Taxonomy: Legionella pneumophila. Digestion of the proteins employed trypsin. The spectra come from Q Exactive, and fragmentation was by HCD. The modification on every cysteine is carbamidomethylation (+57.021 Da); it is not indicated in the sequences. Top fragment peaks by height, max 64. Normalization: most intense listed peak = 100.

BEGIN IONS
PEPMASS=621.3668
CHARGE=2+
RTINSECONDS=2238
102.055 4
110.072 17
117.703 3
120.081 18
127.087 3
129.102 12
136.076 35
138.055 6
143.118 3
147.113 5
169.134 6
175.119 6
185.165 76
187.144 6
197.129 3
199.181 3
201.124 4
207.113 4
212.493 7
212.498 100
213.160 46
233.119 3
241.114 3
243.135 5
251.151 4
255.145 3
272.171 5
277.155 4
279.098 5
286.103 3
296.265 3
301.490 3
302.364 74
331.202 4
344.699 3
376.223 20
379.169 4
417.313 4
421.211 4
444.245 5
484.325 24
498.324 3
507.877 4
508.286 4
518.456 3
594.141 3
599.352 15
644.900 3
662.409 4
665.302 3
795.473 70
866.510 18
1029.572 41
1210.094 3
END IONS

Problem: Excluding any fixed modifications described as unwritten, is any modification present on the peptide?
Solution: The answer is no.

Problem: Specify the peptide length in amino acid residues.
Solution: Residue count: 11.

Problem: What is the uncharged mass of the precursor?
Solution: The m/z less the proton mass (1.00728), all multiplied by 2, is 1240.719 Da.

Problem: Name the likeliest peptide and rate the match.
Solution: VIYAPVDIVPR, 99%

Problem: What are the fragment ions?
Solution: 185.165 (a2) | 795.473 (y7) | 213.160 (b2) | 1029.572 (y9) | 136.076 (Imm-Y) | 484.325 (y4) | 376.223 (b3) | 866.510 (y8) | 599.352 (y5) | 169.134 (internal PV-CO) | 175.119 (y1) | 272.171 (y2) | 277.155 (internal IY) | 197.129 (internal PV) | 255.145 (y2-NH3)

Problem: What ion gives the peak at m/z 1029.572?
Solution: The ion at m/z 1029.572 is y9, corresponding to the last 9 residues (YAPVDIVPR), charge 1+.